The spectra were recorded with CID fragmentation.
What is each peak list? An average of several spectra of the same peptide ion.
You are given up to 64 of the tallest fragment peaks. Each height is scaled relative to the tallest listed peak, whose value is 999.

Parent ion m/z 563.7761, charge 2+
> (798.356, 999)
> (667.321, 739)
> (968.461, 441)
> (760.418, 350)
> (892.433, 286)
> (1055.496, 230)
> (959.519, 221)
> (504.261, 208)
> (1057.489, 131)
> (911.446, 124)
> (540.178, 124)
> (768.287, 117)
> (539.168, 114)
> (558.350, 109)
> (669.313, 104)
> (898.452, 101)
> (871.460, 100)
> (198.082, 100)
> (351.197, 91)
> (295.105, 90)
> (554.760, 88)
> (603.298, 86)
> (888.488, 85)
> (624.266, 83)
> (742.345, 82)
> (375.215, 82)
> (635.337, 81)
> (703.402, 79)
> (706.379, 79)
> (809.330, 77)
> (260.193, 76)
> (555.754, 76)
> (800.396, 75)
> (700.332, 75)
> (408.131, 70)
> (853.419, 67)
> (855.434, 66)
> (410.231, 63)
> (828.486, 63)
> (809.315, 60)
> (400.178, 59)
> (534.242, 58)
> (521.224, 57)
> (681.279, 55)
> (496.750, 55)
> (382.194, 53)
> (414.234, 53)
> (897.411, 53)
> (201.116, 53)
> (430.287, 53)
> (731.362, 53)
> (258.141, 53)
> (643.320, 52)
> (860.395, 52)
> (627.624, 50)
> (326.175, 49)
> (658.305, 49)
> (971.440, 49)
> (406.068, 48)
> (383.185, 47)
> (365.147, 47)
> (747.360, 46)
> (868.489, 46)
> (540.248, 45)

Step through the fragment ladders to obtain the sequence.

Precursor m/z 563.7761 at 2+ works out to 1125.538 Da neutral mass.

y series, C-terminal residue first, counted from water plus a proton (19.018):
y2 260.193: +241.175 = a gap that may be K + L/I (this step gives no order)
y3 375.215: +115.022 = D
y4 504.261: +129.046 = E
y5 667.321: +163.060 = Y
y6 798.356: +131.035 = M
y7 911.446: +113.090 = L/I
y8 968.461: +57.015 = G
y9 1055.496: +87.035 = S
Last y ion to MH+: 71.05 = A

Reading, N- to C-terminus: ASGLMYED[gap 241.175] (unresolved stretches are given as masses). L is written for L/I.

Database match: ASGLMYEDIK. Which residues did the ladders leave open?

- IK: calculated 241.179, observed 241.175
Peptide mass: 1125.538 Da (calculated).

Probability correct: 0.99
Assigned peaks: 198.082 b3-H2O; 258.141 internal SGL; 260.193 y2; 295.105 internal MY; 375.215 y3; 408.131 internal YED; 504.261 y4; 521.224 internal YEDI; 539.168 internal MYED; 554.760 parent-H2O^2; 667.321 y5; 798.356 y6; 911.446 y7; 968.461 y8; 1055.496 y9